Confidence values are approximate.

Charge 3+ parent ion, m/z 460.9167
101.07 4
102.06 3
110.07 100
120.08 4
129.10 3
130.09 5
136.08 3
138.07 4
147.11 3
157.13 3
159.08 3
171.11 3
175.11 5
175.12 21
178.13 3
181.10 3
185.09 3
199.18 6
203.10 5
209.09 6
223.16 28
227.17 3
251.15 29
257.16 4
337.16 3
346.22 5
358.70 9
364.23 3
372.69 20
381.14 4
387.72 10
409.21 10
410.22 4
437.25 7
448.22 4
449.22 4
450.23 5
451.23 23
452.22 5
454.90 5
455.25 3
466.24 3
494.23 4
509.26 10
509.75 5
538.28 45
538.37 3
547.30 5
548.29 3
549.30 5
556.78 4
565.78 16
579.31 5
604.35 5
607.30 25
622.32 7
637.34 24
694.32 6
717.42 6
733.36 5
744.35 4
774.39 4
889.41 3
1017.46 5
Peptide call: HLLGADHVTYVR
Estimated probability: 99%
PTMs: none; Formula: C62H97N19O17; Theoretical neutral mass: 1379.7310 Da; Intensity explained: 44%; Backbone bonds with an ion: 6 of 11; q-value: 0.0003; Observed mass: 1379.728 Da; Residues whose order the peaks leave open: H1-L2, G4-D6, V8-T9, Y10-V11
Peak labels:
  110.07 immonium H
  136.08 immonium Y
  171.11 int LG
  175.12 y1+
  199.18 int LL-CO
  223.16 a2+
  227.17 int LL
  251.15 b2+
  257.16 y2-NH3+
  346.22 b3-H2O+
  372.69 b7++
  387.72 y6++
  437.25 y3+
  455.25 parent-NH3+++
  509.26 y9++

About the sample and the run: Taxon: Paracoccus denitrificans SD1. Recorded for this sample: material: cells. Cleaved with trypsin. Mass spectrometer: Orbitrap Exploris 480. Fragmentation method: HCD.